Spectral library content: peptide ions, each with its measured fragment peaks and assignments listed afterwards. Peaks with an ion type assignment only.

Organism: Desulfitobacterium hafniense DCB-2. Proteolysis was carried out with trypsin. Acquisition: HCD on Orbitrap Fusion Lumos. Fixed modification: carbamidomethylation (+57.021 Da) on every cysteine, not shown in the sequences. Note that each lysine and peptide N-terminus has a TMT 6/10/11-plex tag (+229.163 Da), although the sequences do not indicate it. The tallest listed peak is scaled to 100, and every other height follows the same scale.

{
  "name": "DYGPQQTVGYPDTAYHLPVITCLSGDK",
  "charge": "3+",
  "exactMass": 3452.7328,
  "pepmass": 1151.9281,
  "peaks": [[110.072, 100, "immonium H"], [136.077, 32, "immonium Y"], [169.135, 16, "int. PV-CO"], [197.130, 23, "int. PV"], [213.088, 18, "int. PD"], [223.157, 18, "int. HL-CO"], [226.120, 9, "int. PQ"], [230.172, 68, "tag ion"], [251.152, 16, "int. HL"], [273.136, 12, "int. YH-CO"], [296.126, 22, "int. PDT-H2O"], [301.132, 19, "int. YH"], [310.214, 16, "int. LPV"], [314.137, 25, "int. PDT"], [345.200, 41, "b1"], [376.279, 77, "y1"], [385.174, 13, "int. PDTA"], [414.216, 9, "int. YHL"], [480.269, 11, "a2"], [491.307, 8, "y2"], [508.264, 25, "b2"], [548.239, 10, "int. PDTAY"], [548.328, 27, "y3"], [565.286, 48, "b3"], [635.361, 40, "y4"], [685.299, 14, "int. PDTAYH"], [748.445, 21, "y5"], [762.404, 14, "a5"], [790.399, 44, "b5"], [890.464, 12, "y6-H2O"], [908.477, 23, "y6"], [918.458, 43, "b6"], [991.511, 13, "y7-H2O"], [1001.496, 22, "b7-H2O"], [1009.525, 38, "y7"], [1019.506, 49, "b7"], [1090.578, 12, "a8"], [1100.566, 14, "b8-H2O"], [1118.575, 46, "b8"], [1122.609, 22, "y8"], [1158.573, 7, "b9-NH3"], [1175.597, 71, "b9"], [1221.679, 7, "y9"], [1310.665, 30, "a10"], [1318.732, 76, "y10"], [1338.660, 58, "b10"]]
}
Confidence in the match: 0.99

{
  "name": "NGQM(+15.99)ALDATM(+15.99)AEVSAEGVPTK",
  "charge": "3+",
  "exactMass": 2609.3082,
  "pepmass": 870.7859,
  "peaks": [[159.078, 5, "int. SA"], [187.073, 6, "int. DA"], [201.089, 7, "int. AE"], [230.172, 45, "tag ion"], [249.092, 6, "int. TM(+15.99)"], [376.279, 25, "y1"], [449.174, 5, "int. TM(+15.99)AE"], [477.328, 10, "y2"], [529.298, 23, "b3"], [556.370, 6, "y3-H2O"], [574.381, 100, "y3"], [673.451, 6, "y4"], [676.334, 13, "b4"], [683.372, 9, "b5-CH4SO"], [730.473, 9, "y5"], [747.372, 28, "b5"], [796.456, 9, "b6-CH4SO"], [859.517, 6, "y6"], [860.457, 21, "b6"], [911.486, 18, "b7-CH4SO"], [975.483, 20, "b7"], [982.525, 10, "b8-CH4SO"], [1017.585, 12, "y8"], [1046.520, 16, "b8"], [1129.555, 6, "b9-H2O"], [1147.573, 10, "b9"]]
}
Confidence in the match: 0.99

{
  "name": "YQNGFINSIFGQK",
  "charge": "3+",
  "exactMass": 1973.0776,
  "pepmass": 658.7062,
  "peaks": [[120.081, 64, "immonium F"], [174.088, 4, "int. NS-CO"], [177.103, 4, "int. GF-CO"], [184.073, 11, "int. NS-H2O"], [202.083, 12, "int. NS"], [205.098, 3, "int. GF"], [228.135, 7, "int. IN"], [230.171, 34, "tag ion"], [244.159, 3, "y2-NH3²⁺"], [297.157, 12, "int. INS-H2O"], [315.168, 7, "int. INS"], [365.241, 3, "a1"], [376.278, 41, "y1"], [393.236, 13, "b1"], [487.311, 7, "y2-NH3"], [493.300, 2, "a2"], [504.338, 20, "y2"], [521.296, 21, "b2"], [544.333, 6, "y3-NH3"], [561.360, 80, "y3"], [607.345, 3, "a3"], [635.339, 15, "b3"], [664.366, 5, "a4"], [691.402, 3, "y4-NH3"], [692.361, 73, "b4"], [708.429, 88, "y4"], [811.435, 44, "a5"], [821.513, 8, "y5"], [822.404, 7, "b5-NH3"], [839.430, 100, "b5"], [908.545, 6, "y6"], [924.521, 7, "a6"], [935.490, 2, "b6-NH3"], [952.514, 29, "b6"], [1022.590, 5, "y7"], [1066.558, 13, "b7"], [1125.597, 5, "a8"], [1135.580, 22, "b8-H2O"], [1153.591, 11, "b8"], [1154.593, 11, "b8 M+1"]]
}
Confidence in the match: 0.99

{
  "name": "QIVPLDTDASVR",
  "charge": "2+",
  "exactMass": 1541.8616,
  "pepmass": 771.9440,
  "peaks": [[158.094, 8, "y1-NH3"], [159.114, 7, "int. SV-CO"], [175.120, 33, "y1"], [183.151, 7, "int. PL-CO"], [187.109, 3, "int. SV"], [211.146, 5, "int. PL"], [217.083, 3, "int. DT"], [230.172, 44, "tag ion"], [257.163, 9, "y2-NH3"], [274.189, 4, "y2"], [326.174, 17, "int. PLD"], [330.237, 32, "a1"], [344.195, 5, "y3-NH3"], [358.232, 100, "b1"], [361.222, 6, "y3"], [414.249, 6, "y4-H2O"], [415.233, 4, "y4-NH3"], [427.222, 5, "int. PLDT"], [432.260, 88, "y4"], [443.322, 22, "a2"], [471.317, 81, "b2"], [530.261, 3, "y5-NH3"], [542.250, 16, "int. PLDTD"], [542.391, 11, "a3"], [547.288, 4, "y5"], [553.359, 3, "b3-NH3"], [570.386, 74, "b3"], [613.288, 5, "int. PLDTDA"], [648.336, 58, "y6"], [746.337, 3, "y7-NH3"], [763.364, 7, "y7"], [780.523, 6, "b5"], [876.448, 4, "y8"], [895.551, 15, "b6"], [955.491, 5, "y9-H2O"], [956.476, 7, "y9-NH3"], [973.501, 65, "y9"], [1072.570, 26, "y10"], [1111.627, 10, "b8"], [1185.655, 24, "y11"], [1251.686, 3, "b10-H2O"]]
}
Confidence in the match: 0.99

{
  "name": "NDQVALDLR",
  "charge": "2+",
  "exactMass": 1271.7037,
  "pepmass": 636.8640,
  "peaks": [[112.088, 1, "immonium R-NH3"], [157.110, 1, "y1-H2O"], [158.094, 6, "y1-NH3"], [175.120, 25, "y1"], [201.125, 3, "int. LD-CO"], [229.120, 2, "int. LD"], [230.172, 13, "tag ion"], [244.095, 2, "int. DQ"], [270.195, 1, "y2-H2O"], [271.179, 10, "y2-NH3"], [288.206, 100, "y2"], [300.158, 3, "int. ALD"], [316.221, 3, "a1"], [343.164, 1, "int. DQV"], [344.217, 6, "b1"], [386.207, 3, "y3-NH3"], [403.234, 2, "y3"], [459.245, 27, "b2"], [559.309, 5, "a3"], [570.278, 1, "b3-NH3"], [587.304, 28, "b3"], [587.358, 2, "y5"], [628.352, 2, "parent-NH3²⁺"], [658.378, 8, "a4"], [669.347, 1, "b4-NH3"], [686.374, 19, "b4"], [686.424, 2, "y6"], [729.416, 2, "a5"], [740.385, 2, "b5-NH3"], [757.411, 18, "b5"], [796.474, 1, "y7-H2O"], [797.459, 2, "y7-NH3"], [814.485, 10, "y7"], [842.501, 1, "a6"], [870.496, 6, "b6"], [929.513, 3, "y8"], [968.498, 3, "b7-NH3"], [985.523, 35, "b7"]]
}
Confidence in the match: 0.99